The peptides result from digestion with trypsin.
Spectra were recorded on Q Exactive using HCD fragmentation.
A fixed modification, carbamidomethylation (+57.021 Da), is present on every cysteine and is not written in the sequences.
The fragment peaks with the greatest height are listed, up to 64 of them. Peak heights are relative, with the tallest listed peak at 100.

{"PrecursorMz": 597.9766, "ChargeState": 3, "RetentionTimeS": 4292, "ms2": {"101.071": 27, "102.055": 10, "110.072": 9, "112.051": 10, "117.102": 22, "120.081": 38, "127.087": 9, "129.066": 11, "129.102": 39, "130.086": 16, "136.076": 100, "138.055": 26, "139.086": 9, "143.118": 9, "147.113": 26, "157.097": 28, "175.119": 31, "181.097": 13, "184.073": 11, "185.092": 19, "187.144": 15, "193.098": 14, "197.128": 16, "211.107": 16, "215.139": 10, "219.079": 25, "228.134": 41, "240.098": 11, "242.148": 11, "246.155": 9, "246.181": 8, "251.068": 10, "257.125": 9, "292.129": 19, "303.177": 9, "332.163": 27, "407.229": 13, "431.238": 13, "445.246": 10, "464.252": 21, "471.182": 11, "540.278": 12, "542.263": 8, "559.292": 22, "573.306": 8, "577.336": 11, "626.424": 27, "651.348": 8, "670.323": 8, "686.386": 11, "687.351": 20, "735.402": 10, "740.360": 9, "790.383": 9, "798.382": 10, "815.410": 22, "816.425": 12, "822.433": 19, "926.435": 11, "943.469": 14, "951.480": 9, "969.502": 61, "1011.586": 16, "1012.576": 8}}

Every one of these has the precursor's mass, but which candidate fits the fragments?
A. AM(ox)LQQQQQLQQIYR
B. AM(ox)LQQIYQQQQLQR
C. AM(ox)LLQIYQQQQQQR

Answer C: AM(ox)LLQIYQQQQQQR. The matched b and y ions number 3 for A, 4 for B and 12 for C.

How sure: high
Assignments:
101.071	Q immonium
136.076	Y immonium
175.119	y1
219.079	b2
303.177	y2
332.163	b3
431.238	y3
445.246	b4
542.263	y4-NH3
559.292	y4
573.306	b5
670.323	y5-NH3
686.386	b6
687.351	y5
798.382	y6-NH3
815.410	y6
926.435	y7-NH3
943.469	y7